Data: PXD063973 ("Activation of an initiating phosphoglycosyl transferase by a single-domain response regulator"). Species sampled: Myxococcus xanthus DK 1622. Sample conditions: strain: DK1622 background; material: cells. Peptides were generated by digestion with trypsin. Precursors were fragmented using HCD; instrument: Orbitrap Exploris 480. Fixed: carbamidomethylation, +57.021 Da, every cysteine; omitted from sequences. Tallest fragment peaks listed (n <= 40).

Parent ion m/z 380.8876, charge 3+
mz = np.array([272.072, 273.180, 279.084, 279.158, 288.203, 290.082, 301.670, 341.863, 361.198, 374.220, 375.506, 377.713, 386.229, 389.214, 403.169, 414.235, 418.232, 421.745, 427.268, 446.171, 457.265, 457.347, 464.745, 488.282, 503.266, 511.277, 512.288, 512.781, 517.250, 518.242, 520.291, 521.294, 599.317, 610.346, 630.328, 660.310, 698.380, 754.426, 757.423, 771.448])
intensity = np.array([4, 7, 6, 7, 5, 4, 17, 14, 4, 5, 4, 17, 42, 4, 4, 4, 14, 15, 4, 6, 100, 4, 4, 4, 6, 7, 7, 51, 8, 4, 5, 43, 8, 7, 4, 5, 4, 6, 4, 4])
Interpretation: VQAAPETLRR (confidence 99%)
PTMs: none
Elemental formula: C48H85N17O15
Monoisotopic mass: 1139.6411 Da
Precursor error: -0.1 ppm
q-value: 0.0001
Species: Myxococcus xanthus
Neutral mass: 1139.641 Da
Residues whose order the peaks leave open: P5-E6, T7-R10
Explained peaks: 273.18 = y(4)^2+, 377.71 = y(6)-17^2+, 386.23 = y(6)^2+, 421.75 = y(7)^2+, 457.27 = y(8)^2+, 512.29 = y(9)-18^2+, 512.78 = y(9)-17^2+, 521.29 = y(9)^2+, 754.43 = y(6)-17, 771.45 = y(6)